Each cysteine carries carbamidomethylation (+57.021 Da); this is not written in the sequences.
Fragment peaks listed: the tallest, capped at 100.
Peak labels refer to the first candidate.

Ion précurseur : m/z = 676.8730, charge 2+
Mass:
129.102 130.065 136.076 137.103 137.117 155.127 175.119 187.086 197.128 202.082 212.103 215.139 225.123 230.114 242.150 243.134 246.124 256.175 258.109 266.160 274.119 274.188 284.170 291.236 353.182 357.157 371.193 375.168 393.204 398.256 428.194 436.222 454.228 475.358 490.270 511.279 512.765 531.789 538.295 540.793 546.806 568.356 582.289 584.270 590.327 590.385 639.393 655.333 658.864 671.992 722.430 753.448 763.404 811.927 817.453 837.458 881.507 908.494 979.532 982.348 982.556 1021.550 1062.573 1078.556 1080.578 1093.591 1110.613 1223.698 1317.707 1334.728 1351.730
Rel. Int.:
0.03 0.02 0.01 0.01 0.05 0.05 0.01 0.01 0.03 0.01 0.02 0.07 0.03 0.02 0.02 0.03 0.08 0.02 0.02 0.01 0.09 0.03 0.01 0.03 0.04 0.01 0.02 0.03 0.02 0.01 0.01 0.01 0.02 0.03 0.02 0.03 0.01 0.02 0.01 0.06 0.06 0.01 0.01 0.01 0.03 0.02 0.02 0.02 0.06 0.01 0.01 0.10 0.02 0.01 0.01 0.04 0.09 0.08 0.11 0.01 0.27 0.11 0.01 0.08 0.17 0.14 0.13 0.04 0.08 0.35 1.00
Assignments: 155.13: y1+ | 291.24: y2+ | 475.36: y4+ | 590.39: y5+ | 753.45: y6+ | 881.51: y7+ | 982.56: y8+ | 1110.61: y9+ | 1223.70: y10+ | 243.13: b2+ | 371.19: b3+ | 137.12: y1-H2O+ | 1093.59: y9-NH3+ | 546.81: y9-H2O++ | 225.12: b2-H2O+ | 353.18: b3-H2O+ | 454.23: b4-H2O+ | 582.29: b5-H2O+ | 215.14: a2+ | 136.08: immonium Y
Best match: ELQTQYDALK[Label:13C(6)15N(2)]K[Label:13C(6)15N(2)]
Estimated confidence: 99%
Calculated monoisotopic mass: 1351.7318 Da
Explained intensity: 30%
Cleavages seen: 9 of 10
Source protein: Unconventional myosin-XVIIIa (MYO18A, Q92614)
Protein positions: 1328-1338
Protein's organism: Homo sapiens
Measured neutral mass: 1351.731 Da
Order not shown by the fragments: A8-L9

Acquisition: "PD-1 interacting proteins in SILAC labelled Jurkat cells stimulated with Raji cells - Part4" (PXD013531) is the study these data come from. Source species: Homo sapiens. The proteins were cleaved with trypsin. Spectrometer: Orbitrap Fusion Lumos. Where isotope peaks gave a fragment's charge, it was converted to its singly charged m/z.